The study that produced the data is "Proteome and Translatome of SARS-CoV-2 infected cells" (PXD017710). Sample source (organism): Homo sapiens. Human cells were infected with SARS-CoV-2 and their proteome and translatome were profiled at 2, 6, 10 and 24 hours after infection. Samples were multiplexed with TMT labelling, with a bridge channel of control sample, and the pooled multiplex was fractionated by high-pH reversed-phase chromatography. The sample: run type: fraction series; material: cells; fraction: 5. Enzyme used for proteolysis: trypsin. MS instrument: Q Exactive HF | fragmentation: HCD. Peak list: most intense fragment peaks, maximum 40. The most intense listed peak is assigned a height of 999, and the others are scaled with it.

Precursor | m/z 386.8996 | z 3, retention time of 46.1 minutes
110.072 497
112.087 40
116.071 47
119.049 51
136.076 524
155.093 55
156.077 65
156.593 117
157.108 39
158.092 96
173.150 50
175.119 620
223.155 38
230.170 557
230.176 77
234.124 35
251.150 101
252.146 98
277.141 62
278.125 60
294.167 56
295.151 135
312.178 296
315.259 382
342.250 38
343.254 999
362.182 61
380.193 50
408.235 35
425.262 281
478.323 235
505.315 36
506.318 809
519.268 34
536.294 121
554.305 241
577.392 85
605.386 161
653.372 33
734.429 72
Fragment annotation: 343.254 b1, 506.318 b2, 175.119 y1, 230.170 intact tag, 136.076 imm. Y, 110.072 imm. H, 315.259 a1, 312.178 y2, 425.262 y3, 554.305 y4, 478.323 a2, 605.386 b3, 295.151 y2-17, 536.294 y4-18, 156.593 y2^2, 251.150 int(LH), 158.092 y1-17, 577.392 a3, 734.429 b4, 362.182 int(ELH-18), 294.167 y2-18, 380.193 int(ELH), 112.087 imm. R-17, 157.108 y1-18, 223.155 int(LH-28), 408.235 y3-17, 653.372 y5
Possible sequences:
1) (+229.16)-LYVELHR, probability 99%
PTMs: a TMT 6/10/11-plex tag on the N-terminus
Monoisotopic mass: 1157.6760 Da
Precursor error: +0.9 ppm
Intensity explained: 90%
Backbone bonds with an ion: 6 of 6
Source protein: UBX domain-containing protein 1 (UBXN1, Q04323)
Residues: 241-247
Protein's organism: Homo sapiens
Precursor neutral mass: 1157.677 Da